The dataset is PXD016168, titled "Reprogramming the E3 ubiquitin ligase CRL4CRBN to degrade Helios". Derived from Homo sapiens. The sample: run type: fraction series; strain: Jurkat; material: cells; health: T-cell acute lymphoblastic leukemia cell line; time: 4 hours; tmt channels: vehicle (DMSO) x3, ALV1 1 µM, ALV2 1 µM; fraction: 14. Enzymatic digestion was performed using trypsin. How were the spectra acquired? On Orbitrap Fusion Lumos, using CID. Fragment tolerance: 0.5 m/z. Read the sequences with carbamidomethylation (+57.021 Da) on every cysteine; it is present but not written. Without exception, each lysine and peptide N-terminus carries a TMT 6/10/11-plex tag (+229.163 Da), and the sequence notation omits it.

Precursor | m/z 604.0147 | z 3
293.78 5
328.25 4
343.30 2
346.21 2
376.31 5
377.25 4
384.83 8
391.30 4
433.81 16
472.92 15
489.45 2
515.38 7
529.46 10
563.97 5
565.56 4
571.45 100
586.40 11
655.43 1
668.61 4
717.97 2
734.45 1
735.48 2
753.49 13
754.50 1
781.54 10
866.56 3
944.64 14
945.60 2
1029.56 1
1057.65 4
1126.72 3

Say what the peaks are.
293.78	y3^2+
328.25	y4-98^2+
343.30	b1
376.31	y1
384.83	y5-98^2+
391.30	b6^2+
433.81	y5^2+
472.92	b7^2+
489.45	y2
515.38	y6^2+
529.46	b8^2+
563.97	b9-98^2+
571.45	precursor-98^3+
586.40	y3
655.43	y4-98
668.61	b5
735.48	y4-18
753.49	y4
754.50	y4 M+1
781.54	b6
866.56	y5
944.64	b7
945.60	b7 M+1
1029.56	y6
1057.65	b8
1126.72	b9-98

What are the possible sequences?
IPGGNIYIS[+79.9663]PLK (0.99)

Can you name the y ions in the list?
y1, y2, y3, y4, y5 and y6.

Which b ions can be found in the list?
b1, b5, b6, b7 and b8.

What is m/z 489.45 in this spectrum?
It is y2 at m/z 489.45: the last 2 residues (LK), charge 1+.

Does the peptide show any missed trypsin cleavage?
No missed sites.